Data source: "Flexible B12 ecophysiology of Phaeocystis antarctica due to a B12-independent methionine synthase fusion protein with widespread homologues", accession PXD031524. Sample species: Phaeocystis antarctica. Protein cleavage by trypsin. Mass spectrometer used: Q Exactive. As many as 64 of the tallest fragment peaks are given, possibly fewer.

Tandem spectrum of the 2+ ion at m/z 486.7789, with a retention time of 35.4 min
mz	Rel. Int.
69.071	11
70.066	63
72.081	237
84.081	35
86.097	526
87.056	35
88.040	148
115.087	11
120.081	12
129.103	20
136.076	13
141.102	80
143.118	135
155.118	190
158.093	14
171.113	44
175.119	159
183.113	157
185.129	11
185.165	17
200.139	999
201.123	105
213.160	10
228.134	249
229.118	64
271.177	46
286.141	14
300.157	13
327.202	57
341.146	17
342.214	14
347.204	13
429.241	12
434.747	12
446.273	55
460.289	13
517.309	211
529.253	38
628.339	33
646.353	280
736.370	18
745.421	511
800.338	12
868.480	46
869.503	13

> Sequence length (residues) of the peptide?
Residue count: 9.

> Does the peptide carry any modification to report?
None.

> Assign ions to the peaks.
[(175.119, "y1"), (446.273, "y4"), (517.309, "y5"), (646.353, "y6"), (745.421, "y7"), (228.134, "b2"), (327.202, "b3"), (158.093, "y1-NH3"), (271.177, "y2-NH3"), (342.214, "y3-NH3"), (628.339, "y6-H2O"), (87.056, "a1"), (200.139, "a2"), (185.129, "int. AL"), (185.165, "int. IV-CO"), (201.123, "int. VE-CO"), (213.160, "int. IV"), (229.118, "int. VE"), (300.157, "int. VEA"), (72.081, "imm(V)"), (86.097, "imm(L/I)")]

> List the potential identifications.
NIVEASALR
Estimated confidence: high
Could also be: n/a

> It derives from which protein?
40S ribosomal protein S26 (PANT1444_LOCUS1676, A0A7S0HCR9), residues 53 to 61.

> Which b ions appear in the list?
b2 and b3.

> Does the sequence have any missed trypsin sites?
No missed cleavages.